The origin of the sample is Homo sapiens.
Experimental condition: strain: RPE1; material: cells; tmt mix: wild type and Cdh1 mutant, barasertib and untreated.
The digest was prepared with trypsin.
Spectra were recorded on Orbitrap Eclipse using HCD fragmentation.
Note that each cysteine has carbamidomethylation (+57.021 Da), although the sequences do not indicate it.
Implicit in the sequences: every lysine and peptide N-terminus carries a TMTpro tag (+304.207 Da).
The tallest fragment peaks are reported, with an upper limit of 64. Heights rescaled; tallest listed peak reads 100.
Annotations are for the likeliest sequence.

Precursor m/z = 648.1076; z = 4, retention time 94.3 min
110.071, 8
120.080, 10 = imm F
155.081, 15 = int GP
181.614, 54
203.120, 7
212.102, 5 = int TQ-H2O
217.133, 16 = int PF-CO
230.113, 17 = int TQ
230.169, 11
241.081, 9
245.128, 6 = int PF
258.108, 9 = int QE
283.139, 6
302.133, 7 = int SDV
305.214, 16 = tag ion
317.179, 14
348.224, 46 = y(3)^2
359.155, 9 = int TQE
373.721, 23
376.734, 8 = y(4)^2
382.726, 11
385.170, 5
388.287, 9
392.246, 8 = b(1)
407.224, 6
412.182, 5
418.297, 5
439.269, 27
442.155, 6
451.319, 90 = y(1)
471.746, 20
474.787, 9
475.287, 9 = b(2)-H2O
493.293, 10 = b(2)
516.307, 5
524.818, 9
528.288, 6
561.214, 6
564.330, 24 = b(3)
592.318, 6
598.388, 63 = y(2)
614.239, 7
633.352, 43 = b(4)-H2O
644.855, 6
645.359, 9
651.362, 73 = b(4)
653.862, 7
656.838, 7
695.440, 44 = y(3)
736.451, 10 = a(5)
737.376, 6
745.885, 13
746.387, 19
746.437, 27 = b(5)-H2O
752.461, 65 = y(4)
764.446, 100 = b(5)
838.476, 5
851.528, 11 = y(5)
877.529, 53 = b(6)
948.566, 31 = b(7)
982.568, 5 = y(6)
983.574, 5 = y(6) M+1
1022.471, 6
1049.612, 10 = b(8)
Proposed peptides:
  STASLLATQESDVMVGPFK - 99%
Molecular formula: C102[13C]14H191N23[15N]4O36S; Explained intensity: 71%; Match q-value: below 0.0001; Source protein: PALM2-AKAP2 fusion protein (PALM2AKAP2, Q9Y2D5); Precursor neutral mass: 2588.401 Da